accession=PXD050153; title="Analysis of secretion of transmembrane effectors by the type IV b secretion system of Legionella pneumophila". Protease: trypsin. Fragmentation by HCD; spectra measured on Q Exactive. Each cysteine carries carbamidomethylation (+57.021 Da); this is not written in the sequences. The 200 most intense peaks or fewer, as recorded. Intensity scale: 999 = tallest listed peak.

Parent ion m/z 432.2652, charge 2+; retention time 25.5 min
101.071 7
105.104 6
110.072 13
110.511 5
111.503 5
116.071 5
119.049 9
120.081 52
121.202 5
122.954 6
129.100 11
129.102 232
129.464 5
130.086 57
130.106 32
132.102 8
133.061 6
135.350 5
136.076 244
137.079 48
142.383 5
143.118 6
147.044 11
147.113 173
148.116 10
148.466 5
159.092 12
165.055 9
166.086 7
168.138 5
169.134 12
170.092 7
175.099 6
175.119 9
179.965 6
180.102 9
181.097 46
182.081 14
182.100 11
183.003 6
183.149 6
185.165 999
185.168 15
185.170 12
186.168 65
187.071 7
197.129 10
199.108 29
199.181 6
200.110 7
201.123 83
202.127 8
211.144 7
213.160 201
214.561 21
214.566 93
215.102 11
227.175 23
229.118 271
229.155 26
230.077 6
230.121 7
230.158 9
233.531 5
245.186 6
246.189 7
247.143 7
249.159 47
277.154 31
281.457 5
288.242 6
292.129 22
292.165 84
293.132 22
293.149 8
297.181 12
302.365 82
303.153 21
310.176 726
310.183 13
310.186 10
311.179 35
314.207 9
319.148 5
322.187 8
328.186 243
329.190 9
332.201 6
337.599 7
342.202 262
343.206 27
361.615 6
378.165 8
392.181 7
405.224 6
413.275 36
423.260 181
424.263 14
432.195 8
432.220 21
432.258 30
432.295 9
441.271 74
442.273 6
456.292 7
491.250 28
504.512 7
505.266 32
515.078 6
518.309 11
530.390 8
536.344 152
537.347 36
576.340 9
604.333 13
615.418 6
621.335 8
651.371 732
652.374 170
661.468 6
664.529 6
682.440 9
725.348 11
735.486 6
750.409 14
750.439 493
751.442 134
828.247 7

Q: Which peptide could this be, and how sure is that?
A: IVDIIYK
Reliability: high, 99%
Alternative assignments: n/a

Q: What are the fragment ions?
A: 129.102 [y1-H2O] | 130.086 [y1-NH3] | 130.106 [y1-H2O isotope] | 136.076 [imm Y] | 137.079 [imm Y isotope] | 147.113 [y1] | 148.116 [y1 isotope] | 185.165 [a2] | 186.168 [a2 isotope] | 199.181 [internal II-CO] | 201.123 [internal DI-CO] | 202.127 [internal DI-CO isotope] | 213.160 [b2] | 215.102 [internal VD] | 227.175 [internal II] | 229.118 [internal DI] | 230.121 [internal DI isotope] | 249.159 [internal IY-CO] | 277.154 [internal IY] | 292.165 [y2-H2O] | 293.149 [y2-NH3] | 310.176 [y2] | 311.179 [y2 isotope] | 328.186 [b3] | 329.190 [b3 isotope] | 342.202 [internal DII] | 343.206 [internal DII isotope] | 413.275 [a4] | 423.260 [y3] | 424.263 [y3 isotope] | 441.271 [b4] | 442.273 [b4 isotope] | 505.266 [internal DIIY] | 536.344 [y4] | 537.347 [y4 isotope] | 651.371 [y5] | 652.374 [y5 isotope] | 750.439 [y6] | 751.442 [y6 isotope]

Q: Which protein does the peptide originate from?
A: Spermidine/putrescine import ATP-binding protein PotA (potA, Q5ZWE4), residues 305 to 311.

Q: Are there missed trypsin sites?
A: There are none.

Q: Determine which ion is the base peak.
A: m/z 185.165 is labelled a2, which refers to the first 2 residues (IV), charge 1+, minus CO.